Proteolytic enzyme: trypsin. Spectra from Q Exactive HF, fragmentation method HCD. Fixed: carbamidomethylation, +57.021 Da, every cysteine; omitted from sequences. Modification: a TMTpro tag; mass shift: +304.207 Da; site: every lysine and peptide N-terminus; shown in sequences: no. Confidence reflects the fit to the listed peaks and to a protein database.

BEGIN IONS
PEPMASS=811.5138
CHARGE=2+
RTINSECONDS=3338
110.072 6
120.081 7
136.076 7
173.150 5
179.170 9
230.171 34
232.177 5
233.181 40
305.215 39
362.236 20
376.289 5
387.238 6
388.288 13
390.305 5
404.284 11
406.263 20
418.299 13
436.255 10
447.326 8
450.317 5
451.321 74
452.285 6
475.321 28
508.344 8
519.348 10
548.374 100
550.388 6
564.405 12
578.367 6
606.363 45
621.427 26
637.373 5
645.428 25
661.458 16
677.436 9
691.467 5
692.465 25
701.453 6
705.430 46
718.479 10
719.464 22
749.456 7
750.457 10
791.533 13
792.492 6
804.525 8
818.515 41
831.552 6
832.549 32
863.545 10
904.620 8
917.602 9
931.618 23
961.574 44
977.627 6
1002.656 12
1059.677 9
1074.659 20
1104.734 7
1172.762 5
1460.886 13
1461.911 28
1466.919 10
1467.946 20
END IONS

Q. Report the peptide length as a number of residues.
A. 9 amino acid residues.

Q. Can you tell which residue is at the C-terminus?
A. It is lysine (K).

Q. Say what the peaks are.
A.
548.374  y2
451.321  y1
705.430  b4
606.363  b3
961.574  b6
818.515  b5
305.215  whole tag
475.321  b2
362.236  b1
1074.659  b7
661.458  y3
677.436  a4
917.602  y5
804.525  y4
447.326  a2
578.367  a3

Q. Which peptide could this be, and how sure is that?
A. GLMVLE(me)LPK
Assignment confidence: high

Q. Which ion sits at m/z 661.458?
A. m/z 661.458 is y3: the last 3 residues (LPK), charge 1+.

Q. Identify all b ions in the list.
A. b1, b2, b3, b4, b5, b6 and b7.

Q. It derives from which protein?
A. Nuclear pore complex protein Nup88 (NUP88, Q99567), residues 130 to 138.